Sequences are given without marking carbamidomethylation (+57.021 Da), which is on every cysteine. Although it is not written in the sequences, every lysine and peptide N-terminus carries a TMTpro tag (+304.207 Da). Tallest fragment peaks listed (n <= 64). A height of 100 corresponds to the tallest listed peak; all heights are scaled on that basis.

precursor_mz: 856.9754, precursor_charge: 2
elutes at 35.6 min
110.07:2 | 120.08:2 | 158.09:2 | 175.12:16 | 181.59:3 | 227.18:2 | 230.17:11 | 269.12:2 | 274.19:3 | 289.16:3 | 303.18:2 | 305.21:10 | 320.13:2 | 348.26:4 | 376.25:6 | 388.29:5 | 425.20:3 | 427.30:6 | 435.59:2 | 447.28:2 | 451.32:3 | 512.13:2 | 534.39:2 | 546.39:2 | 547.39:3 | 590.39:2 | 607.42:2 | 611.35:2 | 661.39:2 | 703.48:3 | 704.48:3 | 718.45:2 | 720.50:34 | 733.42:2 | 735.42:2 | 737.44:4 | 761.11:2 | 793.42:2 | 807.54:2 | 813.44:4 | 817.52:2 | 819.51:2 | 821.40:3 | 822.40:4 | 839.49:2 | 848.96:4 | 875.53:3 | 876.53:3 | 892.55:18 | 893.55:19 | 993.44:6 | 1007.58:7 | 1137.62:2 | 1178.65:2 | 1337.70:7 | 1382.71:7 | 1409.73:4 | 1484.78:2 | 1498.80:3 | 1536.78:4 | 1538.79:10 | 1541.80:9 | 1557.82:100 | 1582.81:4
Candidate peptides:
* ASNEDGDIKR - 99%
Modified residues: only the fixed ones | Chemical formula: C59[13C]14H123N17[15N]4O25 | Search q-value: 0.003 | Protein: SUMO-activating enzyme subunit 2 (Uba2, Q9Z1F9) | Protein positions: 228-237 | Organism: Mus musculus | Precursor neutral mass: 1711.936 Da | Residues whose order the peaks leave open: S2-E4, G6-D7
Peak assignments: 158.09 = y1-NH3, 175.12 = y1, 305.21 = cleaved tag, 348.26 = a1, 376.25 = b1, 590.39 = y2-NH3, 607.42 = y2, 703.48 = y3-NH3, 718.45 = internal GDIK, 720.50 = y3, 817.52 = y4-H2O, 821.40 = b5, 875.53 = y5-NH3, 876.53 = y5-NH3 M+1, 892.55 = y5, 893.55 = y5 M+1, 993.44 = b7, 1007.58 = y6, 1337.70 = y9

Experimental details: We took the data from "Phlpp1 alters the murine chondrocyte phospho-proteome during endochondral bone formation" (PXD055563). The sample material stems from Mus musculus. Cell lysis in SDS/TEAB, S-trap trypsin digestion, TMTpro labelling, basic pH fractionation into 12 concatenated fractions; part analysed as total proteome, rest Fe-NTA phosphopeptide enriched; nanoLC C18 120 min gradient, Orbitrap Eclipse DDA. Sample details: material: chondrocytes; extract: total protein (unenriched); fraction: 08. The proteins had been digested by trypsin.